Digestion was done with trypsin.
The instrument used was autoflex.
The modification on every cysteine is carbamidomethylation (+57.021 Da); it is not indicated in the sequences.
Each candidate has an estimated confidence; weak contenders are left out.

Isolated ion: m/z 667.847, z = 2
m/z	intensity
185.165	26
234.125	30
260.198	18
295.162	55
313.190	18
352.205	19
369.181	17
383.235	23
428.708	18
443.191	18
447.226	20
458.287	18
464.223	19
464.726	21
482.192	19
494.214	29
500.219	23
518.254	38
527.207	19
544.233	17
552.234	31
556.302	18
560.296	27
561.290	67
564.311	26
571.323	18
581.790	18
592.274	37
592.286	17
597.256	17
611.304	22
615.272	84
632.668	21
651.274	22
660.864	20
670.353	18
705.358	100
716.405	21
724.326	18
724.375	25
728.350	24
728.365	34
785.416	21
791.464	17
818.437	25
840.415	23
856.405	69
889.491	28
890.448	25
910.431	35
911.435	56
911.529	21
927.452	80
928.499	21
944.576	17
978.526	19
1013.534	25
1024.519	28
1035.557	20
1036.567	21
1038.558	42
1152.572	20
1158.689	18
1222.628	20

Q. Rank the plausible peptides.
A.
1. ADANTAAIQAILY, confident, 98%

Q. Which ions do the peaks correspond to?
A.
295.16  y2
527.21  b6-NH3
544.23  b6
597.26  b7-H2O
615.27  b7
728.37  b8
791.46  y7
856.41  b9
910.43  b10-NH3
927.45  b10

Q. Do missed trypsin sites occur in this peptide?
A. None.

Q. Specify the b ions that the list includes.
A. b6, b7, b8, b9 and b10.

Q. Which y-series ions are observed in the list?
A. y2 and y7.

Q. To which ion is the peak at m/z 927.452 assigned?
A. Assignment for m/z 927.452: b10, i.e. the first 10 residues (ADANTAAIQA), charge 1+.